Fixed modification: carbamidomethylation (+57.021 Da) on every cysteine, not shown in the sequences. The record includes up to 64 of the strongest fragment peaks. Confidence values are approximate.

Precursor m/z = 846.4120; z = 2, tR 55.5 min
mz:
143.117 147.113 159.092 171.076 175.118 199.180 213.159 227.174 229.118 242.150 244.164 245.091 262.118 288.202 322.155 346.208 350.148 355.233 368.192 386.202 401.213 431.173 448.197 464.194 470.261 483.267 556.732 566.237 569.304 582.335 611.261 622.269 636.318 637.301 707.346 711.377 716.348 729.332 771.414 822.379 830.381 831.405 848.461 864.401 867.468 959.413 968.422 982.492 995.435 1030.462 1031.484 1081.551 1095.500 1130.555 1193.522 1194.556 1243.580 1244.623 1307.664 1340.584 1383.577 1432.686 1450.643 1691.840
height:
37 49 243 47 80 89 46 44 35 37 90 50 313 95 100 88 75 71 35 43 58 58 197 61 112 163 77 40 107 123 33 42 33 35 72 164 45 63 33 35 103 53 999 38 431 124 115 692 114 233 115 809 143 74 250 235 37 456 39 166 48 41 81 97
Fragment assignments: -
Possible identities: no confident match
Observed mass: 1690.809 Da

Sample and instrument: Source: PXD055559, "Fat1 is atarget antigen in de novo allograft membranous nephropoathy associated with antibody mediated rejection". This sample is of Homo sapiens origin. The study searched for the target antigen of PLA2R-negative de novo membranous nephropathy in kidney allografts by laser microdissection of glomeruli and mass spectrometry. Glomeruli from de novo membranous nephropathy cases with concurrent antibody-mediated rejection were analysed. Digestion of the proteins employed trypsin. MS instrument: Q Exactive.